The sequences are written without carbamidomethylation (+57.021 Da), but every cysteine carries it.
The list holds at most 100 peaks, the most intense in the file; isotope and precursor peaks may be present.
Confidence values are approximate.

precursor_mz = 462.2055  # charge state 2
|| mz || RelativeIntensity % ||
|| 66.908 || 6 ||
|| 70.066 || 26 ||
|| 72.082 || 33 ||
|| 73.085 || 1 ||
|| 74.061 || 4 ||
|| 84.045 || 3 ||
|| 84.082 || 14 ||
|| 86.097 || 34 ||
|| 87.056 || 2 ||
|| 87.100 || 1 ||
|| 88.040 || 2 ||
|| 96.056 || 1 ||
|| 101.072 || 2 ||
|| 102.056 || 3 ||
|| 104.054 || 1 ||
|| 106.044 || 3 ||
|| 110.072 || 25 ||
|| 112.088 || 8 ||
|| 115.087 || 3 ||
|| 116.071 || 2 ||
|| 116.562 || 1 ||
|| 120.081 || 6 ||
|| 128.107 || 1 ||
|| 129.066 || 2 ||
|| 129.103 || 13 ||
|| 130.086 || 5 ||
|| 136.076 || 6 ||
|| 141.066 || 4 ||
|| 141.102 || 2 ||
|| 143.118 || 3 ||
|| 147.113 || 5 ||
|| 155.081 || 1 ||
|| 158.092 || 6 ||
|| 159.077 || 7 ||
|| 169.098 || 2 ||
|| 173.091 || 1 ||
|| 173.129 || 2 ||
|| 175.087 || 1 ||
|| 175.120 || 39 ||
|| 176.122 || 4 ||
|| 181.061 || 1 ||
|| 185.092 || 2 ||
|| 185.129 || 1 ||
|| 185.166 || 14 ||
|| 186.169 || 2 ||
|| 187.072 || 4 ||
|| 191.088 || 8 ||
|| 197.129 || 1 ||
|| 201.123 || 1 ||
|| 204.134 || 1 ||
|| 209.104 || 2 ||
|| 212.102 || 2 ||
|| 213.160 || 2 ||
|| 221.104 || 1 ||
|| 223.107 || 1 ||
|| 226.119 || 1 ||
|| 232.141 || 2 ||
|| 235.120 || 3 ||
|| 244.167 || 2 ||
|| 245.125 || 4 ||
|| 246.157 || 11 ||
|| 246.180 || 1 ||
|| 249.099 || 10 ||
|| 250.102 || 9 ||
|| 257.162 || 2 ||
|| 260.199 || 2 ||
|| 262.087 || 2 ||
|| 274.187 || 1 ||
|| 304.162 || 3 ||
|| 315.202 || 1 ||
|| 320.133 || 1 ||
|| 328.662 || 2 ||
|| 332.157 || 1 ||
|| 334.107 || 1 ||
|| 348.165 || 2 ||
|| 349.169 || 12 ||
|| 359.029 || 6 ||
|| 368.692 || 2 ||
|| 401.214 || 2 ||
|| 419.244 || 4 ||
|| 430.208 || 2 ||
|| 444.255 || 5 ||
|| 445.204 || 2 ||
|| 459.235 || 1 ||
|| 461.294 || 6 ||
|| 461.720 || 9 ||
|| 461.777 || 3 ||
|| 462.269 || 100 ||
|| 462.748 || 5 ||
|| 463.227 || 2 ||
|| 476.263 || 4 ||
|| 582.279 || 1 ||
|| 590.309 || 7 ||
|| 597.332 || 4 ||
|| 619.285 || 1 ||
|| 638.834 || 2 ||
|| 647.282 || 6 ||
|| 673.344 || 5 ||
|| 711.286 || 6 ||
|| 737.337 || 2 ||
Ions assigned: imm(P) 70.066, imm(E-H2O) 84.045, imm(N) 87.056, imm(E) 102.056, imm(M) 104.054, imm(R-NH3) 112.088, imm(F) 120.081, y1-NH3 158.092, a2 159.077, y1 175.120, y1 13C 176.122, b2 187.072, b3 334.107, y3 419.244, prec-CH4SO²⁺ 430.208, y4-NH3 459.235, y4 476.263, y5 590.309, y6-CH4SO 673.344, y6 737.337
Assignment: GEM(ox)NGPFR
Estimated probability: 99%
Mods: oxidation on M3; Formula: C38H58N12O13S; Error: -0.3 ppm; Explained intensity: 23%; Bonds covered: 5 of 7; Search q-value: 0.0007; From protein: Oligopeptide-binding protein OppA (oppA2, A0ABY3YZP0); Neutral mass: 922.396 Da; Order not fixed by the main ion series: G1-E2, P6-F7

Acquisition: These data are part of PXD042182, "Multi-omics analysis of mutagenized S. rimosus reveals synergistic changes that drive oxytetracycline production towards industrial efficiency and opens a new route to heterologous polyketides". The sample was obtained from Streptomyces rimosus subsp. rimosus. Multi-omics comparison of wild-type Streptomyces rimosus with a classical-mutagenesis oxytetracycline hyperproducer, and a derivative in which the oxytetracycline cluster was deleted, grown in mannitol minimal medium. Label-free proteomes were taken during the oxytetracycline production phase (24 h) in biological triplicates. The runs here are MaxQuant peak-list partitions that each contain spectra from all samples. Conditions of this sample: material: cells. The proteins underwent trypsin digestion. Instrument | Q Exactive HF. The software merged each recognised isotope cluster into one peak at charge 1.